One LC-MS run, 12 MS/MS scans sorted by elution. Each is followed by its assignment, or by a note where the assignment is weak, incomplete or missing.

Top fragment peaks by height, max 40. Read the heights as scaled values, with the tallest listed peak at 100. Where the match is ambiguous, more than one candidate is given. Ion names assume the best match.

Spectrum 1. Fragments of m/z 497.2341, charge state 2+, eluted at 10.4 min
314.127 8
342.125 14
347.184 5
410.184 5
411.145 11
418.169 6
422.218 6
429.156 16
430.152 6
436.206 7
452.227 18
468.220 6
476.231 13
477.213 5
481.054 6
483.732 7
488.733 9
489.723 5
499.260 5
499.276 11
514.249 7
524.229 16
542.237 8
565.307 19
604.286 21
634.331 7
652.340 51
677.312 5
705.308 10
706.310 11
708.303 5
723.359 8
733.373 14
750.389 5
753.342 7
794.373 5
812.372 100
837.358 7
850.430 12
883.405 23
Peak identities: -
Possible identities: unidentified
Precursor neutral mass: 992.454 Da

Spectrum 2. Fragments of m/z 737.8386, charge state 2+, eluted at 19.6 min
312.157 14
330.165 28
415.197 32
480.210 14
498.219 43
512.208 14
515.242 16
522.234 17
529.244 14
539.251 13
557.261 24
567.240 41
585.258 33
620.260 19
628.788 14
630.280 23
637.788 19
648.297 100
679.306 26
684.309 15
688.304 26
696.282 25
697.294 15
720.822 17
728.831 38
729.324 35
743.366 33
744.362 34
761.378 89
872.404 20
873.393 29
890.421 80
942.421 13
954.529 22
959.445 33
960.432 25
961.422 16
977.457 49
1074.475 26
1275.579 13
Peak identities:
| m/z | ion |
|---|---|
| 312.157 | b_3-H2O+ |
| 330.165 | b_3+ |
| 415.197 | y_3-H2O+ |
| 480.210 | b_5-H2O+ |
| 498.219 | b_5+ |
| 529.244 | y_4-H2O+ |
| 557.261 | a_6+ |
| 567.240 | b_6-H2O+ |
| 585.258 | b_6+ |
| 630.280 | y_5-H2O+ |
| 637.788 | y_11++ |
| 648.297 | y_5+ |
| 679.306 | y_12-H2O++ |
| 688.304 | y_12++ |
| 696.282 | b_7-H2O+ |
| 728.831 | precursor-H2O++ |
| 729.324 | precursor-NH3++ |
| 743.366 | y_6-H2O+ |
| 744.362 | y_6-NH3+ |
| 761.378 | y_6+ |
| 872.404 | y_7-H2O+ |
| 873.393 | y_7-NH3+ |
| 890.421 | y_7+ |
| 959.445 | y_8-H2O+ |
| 960.432 | y_8-NH3+ |
| 977.457 | y_8+ |
| 1074.475 | y_9+ |
Possible identities: {"VTEAN(-17.03)SELTNEER": "fair, 75%"}
Precursor neutral mass: 1473.663 Da

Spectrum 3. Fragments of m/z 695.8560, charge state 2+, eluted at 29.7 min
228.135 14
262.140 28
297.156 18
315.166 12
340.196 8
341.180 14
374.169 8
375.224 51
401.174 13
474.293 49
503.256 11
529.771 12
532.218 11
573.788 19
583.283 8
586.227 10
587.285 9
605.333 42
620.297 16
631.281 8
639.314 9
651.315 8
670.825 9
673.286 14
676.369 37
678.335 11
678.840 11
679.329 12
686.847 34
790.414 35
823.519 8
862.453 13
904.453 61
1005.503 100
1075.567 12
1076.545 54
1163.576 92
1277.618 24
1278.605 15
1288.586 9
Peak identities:
| m/z | ion |
|---|---|
| 228.135 | b_2+ |
| 262.140 | y_2+ |
| 297.156 | b_3-H2O+ |
| 315.166 | b_3+ |
| 374.169 | internal NSAT |
| 375.224 | y_3+ |
| 474.293 | y_4+ |
| 503.256 | y_9++ |
| 529.771 | y_10-H2O++ |
| 583.283 | b_6-H2O+ |
| 605.333 | y_5+ |
| 639.314 | y_12++ |
| 676.369 | y_6+ |
| 686.847 | precursor-H2O++ |
| 790.414 | y_7+ |
| 904.453 | y_8+ |
| 1005.503 | y_9+ |
| 1076.545 | y_10+ |
| 1163.576 | y_11+ |
| 1277.618 | y_12+ |
Possible identities: {"INSATNNAMVLDK": "fair, 75%"}
Precursor neutral mass: 1389.697 Da

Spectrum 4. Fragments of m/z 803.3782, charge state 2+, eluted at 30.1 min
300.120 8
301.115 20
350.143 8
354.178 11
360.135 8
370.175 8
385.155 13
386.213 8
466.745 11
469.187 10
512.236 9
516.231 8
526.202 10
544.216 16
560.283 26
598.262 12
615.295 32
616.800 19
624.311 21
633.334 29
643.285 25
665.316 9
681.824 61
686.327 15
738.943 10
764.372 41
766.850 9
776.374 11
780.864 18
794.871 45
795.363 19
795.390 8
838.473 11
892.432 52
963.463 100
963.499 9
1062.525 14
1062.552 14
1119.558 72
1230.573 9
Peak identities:
| m/z | ion |
|---|---|
| 301.115 | internal DQG |
| 469.187 | b_4-H2O+ |
| 526.202 | b_5-H2O+ |
| 544.216 | b_5+ |
| 560.283 | y_10++ |
| 624.311 | y_11++ |
| 633.334 | y_5+ |
| 643.285 | b_6+ |
| 681.824 | y_12++ |
| 764.372 | y_6+ |
| 794.871 | precursor-NH3++ |
| 892.432 | y_7+ |
| 963.463 | y_8+ |
| 1062.525 | y_9+ |
| 1119.558 | y_10+ |
Possible identities: {"GWDQGVAQMSK(+57.02)GER": "fair, 65%"}
Precursor neutral mass: 1604.742 Da

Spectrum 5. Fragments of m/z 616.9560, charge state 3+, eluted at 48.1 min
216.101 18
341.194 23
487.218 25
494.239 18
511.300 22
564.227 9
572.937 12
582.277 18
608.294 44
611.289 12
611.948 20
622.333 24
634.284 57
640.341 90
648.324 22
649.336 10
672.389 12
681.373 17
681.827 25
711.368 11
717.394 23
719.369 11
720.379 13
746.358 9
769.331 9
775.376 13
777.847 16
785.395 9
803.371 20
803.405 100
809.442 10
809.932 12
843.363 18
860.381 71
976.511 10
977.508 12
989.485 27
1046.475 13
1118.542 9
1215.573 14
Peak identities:
| m/z | ion |
|---|---|
| 341.194 | y_2+ |
| 487.218 | b_4+ |
| 494.239 | internal EGLH(+57.02) |
| 511.300 | y_4+ |
| 608.294 | y_9++ |
| 611.289 | precursor-NH3+++ |
| 622.333 | y_5-H2O+ |
| 634.284 | b_5+ |
| 640.341 | y_5+ |
| 681.827 | y_10++ |
| 746.358 | y_11++ |
| 785.395 | y_6-H2O+ |
| 803.371 | y_12++ |
| 803.405 | y_6+ |
| 843.363 | b_7-NH3+ |
| 860.381 | b_7+ |
| 989.485 | y_7+ |
| 1215.573 | y_9+ |
Possible identities: {"DKNEFPEWYEGLH(+57.02)K": "tentative, 55%", "DKNEFPEWYEGLHK(+57.02)": "speculative, 20%"}
Positional isomers that this scan does not fully resolve.
Precursor neutral mass: 1847.846 Da

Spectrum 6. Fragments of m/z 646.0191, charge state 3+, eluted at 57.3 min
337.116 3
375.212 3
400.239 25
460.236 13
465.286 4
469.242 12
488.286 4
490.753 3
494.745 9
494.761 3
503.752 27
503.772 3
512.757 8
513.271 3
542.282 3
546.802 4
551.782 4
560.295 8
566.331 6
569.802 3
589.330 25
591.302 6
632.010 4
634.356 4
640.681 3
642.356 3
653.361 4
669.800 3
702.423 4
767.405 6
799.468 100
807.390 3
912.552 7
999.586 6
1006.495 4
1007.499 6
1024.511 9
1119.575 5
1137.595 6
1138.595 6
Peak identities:
| m/z | ion |
|---|---|
| 400.239 | y_7++ |
| 460.236 | b_9-H2O++ |
| 465.286 | b_4+ |
| 469.242 | b_9++ |
| 488.286 | y_4+ |
| 503.752 | b_10-H2O++ |
| 512.757 | b_10++ |
| 560.295 | b_11-H2O++ |
| 566.331 | b_5+ |
| 589.330 | y_5+ |
| 642.356 | y_12++ |
| 653.361 | b_6+ |
| 702.423 | y_6+ |
| 767.405 | b_7+ |
| 799.468 | y_7+ |
| 912.552 | y_8+ |
| 999.586 | y_9+ |
| 1006.495 | b_10-H2O+ |
| 1024.511 | b_10+ |
| 1119.575 | b_11-H2O+ |
| 1137.595 | b_11+ |
| 1138.595 | b_11+ iso1 |
Possible identities: {"HTILTSNT(-18.01)SSLPITEIAR": "tentative, 55%", "HTILTSNTS(-18.01)SLPITEIAR": "speculative, 35%"}
Positional isomers that this scan does not fully resolve.
Precursor neutral mass: 1935.035 Da

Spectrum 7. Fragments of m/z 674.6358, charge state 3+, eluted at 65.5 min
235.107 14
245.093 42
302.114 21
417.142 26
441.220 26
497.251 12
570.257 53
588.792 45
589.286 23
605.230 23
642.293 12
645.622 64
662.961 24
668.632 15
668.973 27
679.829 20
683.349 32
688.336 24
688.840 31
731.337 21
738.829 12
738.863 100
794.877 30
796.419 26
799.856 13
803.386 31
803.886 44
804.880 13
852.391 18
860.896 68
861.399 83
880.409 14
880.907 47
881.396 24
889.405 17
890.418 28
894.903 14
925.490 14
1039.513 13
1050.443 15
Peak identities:
| m/z | ion |
|---|---|
| 245.093 | b_2+ |
| 302.114 | b_3+ |
| 417.142 | b_4+ |
| 441.220 | y_3+ |
| 570.257 | y_4+ |
| 588.792 | y_9++ |
| 605.230 | b_11-NH3++ |
| 642.293 | y_16+++ |
| 668.632 | precursor-H2O+++ |
| 668.973 | precursor-H2O+++ iso1 |
| 679.829 | y_11-NH3++ |
| 683.349 | y_5+ |
| 688.336 | y_11++ |
| 688.840 | y_11++ iso1 |
| 738.863 | y_12++ |
| 794.877 | y_13-NH3++ |
| 796.419 | y_6+ |
| 803.386 | y_13++ |
| 803.886 | y_13++ iso1 |
| 852.391 | y_14-NH3++ |
| 860.896 | y_14++ |
| 861.399 | y_14++ iso1 |
| 880.409 | y_15-H2O++ |
| 880.907 | y_15-NH3++ |
| 889.405 | y_15++ |
| 1039.513 | y_8+ |
Possible identities: {"D(-18.01)FGDETQAHDQLLEYMK": "good, 85%"}
PTMs: dehydration on D1 | Error: +0.9 ppm | Precursor neutral mass: 2020.886 Da

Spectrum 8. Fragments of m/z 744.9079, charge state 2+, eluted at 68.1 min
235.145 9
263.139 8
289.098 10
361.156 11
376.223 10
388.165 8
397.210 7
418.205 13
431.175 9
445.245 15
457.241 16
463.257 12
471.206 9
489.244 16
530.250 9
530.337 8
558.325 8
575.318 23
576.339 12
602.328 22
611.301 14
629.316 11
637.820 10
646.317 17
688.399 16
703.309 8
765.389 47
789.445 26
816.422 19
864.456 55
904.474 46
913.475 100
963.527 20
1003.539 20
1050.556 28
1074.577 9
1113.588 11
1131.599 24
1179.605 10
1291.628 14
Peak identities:
| m/z | ion |
|---|---|
| 235.145 | a_2+ |
| 263.139 | b_2+ |
| 376.223 | b_3+ |
| 445.245 | b_4-H2O+ |
| 457.241 | y_8++ |
| 463.257 | b_4+ |
| 489.244 | y_4+ |
| 558.325 | b_5-H2O+ |
| 576.339 | b_5+ |
| 816.422 | y_7+ |
| 913.475 | y_8+ |
| 1113.588 | y_10+ |
Possible identities: {"YVISLPP(+15.99)LTNAER": "fair, 70%"}
Precursor neutral mass: 1487.801 Da

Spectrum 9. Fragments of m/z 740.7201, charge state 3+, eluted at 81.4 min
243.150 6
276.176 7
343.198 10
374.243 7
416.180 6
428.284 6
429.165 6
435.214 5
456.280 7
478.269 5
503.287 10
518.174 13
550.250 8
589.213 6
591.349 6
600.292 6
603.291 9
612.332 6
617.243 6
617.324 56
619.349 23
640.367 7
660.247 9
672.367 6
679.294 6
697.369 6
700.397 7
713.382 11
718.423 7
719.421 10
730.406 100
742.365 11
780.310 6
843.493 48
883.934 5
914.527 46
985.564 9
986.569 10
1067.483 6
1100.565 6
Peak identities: -
Possible identities: unassigned
Precursor neutral mass: 2219.138 Da

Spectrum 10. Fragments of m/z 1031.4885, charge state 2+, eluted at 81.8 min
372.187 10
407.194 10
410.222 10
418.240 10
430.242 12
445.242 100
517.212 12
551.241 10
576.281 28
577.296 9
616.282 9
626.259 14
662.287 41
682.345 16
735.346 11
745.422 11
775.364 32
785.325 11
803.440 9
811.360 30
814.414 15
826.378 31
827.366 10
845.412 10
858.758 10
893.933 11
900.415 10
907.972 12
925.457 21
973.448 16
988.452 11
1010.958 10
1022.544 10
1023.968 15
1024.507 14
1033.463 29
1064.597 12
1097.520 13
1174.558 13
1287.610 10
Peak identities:
| m/z | ion |
|---|---|
| 445.242 | y_4+ |
| 576.281 | y_5+ |
| 662.287 | b_5+ |
| 775.364 | b_6+ |
| 826.378 | y_7+ |
| 973.448 | y_8+ |
| 1287.610 | y_11+ |
Possible identities: {"EFQD(+14.02)QINSIFSYMPSNK": "speculative, 25%", "E(+14.02)FQDQINSIFSYMPSNK": "speculative, 15%"}
Positional isomers that this scan does not fully resolve.
Precursor neutral mass: 2060.962 Da

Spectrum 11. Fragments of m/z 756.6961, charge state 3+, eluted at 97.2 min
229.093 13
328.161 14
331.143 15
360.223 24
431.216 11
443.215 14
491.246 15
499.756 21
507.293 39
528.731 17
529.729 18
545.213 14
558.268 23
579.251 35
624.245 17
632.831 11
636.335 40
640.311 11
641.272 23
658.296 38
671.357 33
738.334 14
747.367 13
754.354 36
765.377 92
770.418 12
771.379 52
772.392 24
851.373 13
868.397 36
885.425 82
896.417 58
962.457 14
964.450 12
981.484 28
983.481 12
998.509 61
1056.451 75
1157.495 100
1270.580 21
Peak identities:
| m/z | ion |
|---|---|
| 229.093 | b_2+ |
| 328.161 | b_3+ |
| 331.143 | internal GC(+57.02)L |
| 360.223 | y_3+ |
| 507.293 | y_4+ |
| 528.731 | y_8++ |
| 545.213 | b_5+ |
| 579.251 | y_9++ |
| 636.335 | y_5+ |
| 641.272 | b_6-NH3+ |
| 658.296 | b_6+ |
| 747.367 | y_6-H2O+ |
| 754.354 | b_7-NH3+ |
| 765.377 | y_6+ |
| 771.379 | b_7+ |
| 868.397 | b_8-NH3+ |
| 885.425 | b_8+ |
| 896.417 | y_7+ |
| 962.457 | y_16-NH3++ |
| 981.484 | b_9-NH3+ |
| 998.509 | b_9+ |
| 1056.451 | y_8+ |
| 1157.495 | y_9+ |
| 1270.580 | y_10+ |
Possible identities: {"NNVGC(+57.02)LLNLLTC(+57.02)MEEFNVK": "firm, 99%"}
PTMs: carbamidomethylation on C5 and carbamidomethylation on C12 | Error: -3.7 ppm | Precursor neutral mass: 2267.066 Da

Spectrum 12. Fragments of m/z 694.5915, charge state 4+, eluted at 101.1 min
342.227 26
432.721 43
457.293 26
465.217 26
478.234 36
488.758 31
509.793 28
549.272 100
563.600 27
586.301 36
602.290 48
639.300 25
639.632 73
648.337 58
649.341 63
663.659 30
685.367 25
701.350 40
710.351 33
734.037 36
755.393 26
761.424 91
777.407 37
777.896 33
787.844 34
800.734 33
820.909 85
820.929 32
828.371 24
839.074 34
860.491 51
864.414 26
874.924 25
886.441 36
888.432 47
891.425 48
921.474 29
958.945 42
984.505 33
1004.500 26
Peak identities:
| m/z | ion |
|---|---|
| 478.234 | y_4+ |
| 549.272 | y_5+ |
| 648.337 | y_6+ |
| 761.424 | y_7+ |
| 777.407 | y_14++ |
| 800.734 | y_22+++ |
| 820.909 | y_15++ |
| 839.074 | y_23+++ |
| 860.491 | y_8+ |
| 886.441 | y_16++ |
| 891.425 | b_8+ |
| 1004.500 | b_9+ |
Possible identities: {"LFDKESNGLMSLAELTQVLVAMAEK and a calcium ion in place of two protons (+37.947 Da), position not fixed by the fragments": "tentative, 40%"}
Precursor neutral mass: 2774.337 Da

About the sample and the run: Biological source: Adineta vaga. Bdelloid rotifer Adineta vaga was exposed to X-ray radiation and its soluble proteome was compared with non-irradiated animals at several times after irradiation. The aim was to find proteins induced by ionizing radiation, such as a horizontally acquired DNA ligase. Experimental condition: material: whole animal soluble protein extract. Digestion was done with trypsin. Data acquired on timsTOF Pro.